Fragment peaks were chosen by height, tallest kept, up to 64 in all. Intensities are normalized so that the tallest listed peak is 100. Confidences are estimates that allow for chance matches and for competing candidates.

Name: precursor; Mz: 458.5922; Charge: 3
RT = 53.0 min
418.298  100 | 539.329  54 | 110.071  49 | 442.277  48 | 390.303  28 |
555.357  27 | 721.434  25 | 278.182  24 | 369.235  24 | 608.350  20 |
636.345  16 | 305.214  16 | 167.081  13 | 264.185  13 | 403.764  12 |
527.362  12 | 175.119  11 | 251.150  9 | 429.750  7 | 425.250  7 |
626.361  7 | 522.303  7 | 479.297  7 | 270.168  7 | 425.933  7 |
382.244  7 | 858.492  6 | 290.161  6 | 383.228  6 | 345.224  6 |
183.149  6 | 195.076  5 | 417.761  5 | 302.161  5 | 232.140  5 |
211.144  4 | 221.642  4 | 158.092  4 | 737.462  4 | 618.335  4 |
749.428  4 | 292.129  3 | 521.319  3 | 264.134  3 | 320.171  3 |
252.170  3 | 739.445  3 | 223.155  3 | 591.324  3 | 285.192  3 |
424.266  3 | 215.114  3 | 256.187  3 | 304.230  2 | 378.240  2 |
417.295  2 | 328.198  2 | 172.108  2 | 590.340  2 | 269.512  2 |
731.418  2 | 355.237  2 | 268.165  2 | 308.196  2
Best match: (tmtpro)-LHLS(ph)PPLGR, 99%
Mods: a TMTpro tag on the N-terminus and phosphorylation on S4
Monoisotopic mass: 1372.7553 Da
Error: -0.4 ppm
Intensity explained: 79%
Taxon: Homo sapiens
Observed mass: 1372.755 Da
Order not fixed by the main ion series: L3-S4
Ions assigned:
- y1, 175.119
- y2, 232.140
- y3, 345.224
- y4, 442.277
- y4^2+, 221.642
- y5, 539.329
- y5^2+, 270.168
- b1, 418.298
- b2, 555.357
- b2^2+, 278.182
- y1-NH3, 158.092
- y2-NH3, 215.114
- y3-NH3, 328.198
- y4-H2O, 424.266
- y4-NH3, 425.250
- y5-NH3, 522.303
- y6-H3PO4, 608.350
- y7-H3PO4, 721.434
- y8-H3PO4, 858.492
- y8-H3PO4^2+, 429.750
- b4-H3PO4, 737.462
- b4-H3PO4^2+, 369.235
- b5-H3PO4^2+, 417.761
- b8-H2O^2+, 591.324
- a1, 390.303
- a2, 527.362
- parent-H3PO4^3+, 425.933
- int PL-CO, 183.149
- int PL, 211.144
- int HL-CO, 223.155
- int HL, 251.150
- int PLG, 268.165
- int PPL, 308.196
- immonium H, 110.071
- intact tag, 305.214

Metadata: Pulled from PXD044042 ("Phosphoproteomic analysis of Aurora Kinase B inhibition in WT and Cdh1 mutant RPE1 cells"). The sample was prepared from Homo sapiens. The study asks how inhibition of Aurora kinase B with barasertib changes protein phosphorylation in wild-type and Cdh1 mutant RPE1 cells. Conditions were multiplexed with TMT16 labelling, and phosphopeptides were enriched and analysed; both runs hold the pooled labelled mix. Experimental condition: strain: RPE1; material: cells; tmt mix: wild type and Cdh1 mutant, barasertib and untreated. Cleavage enzyme: trypsin. Measured on Orbitrap Eclipse (HCD).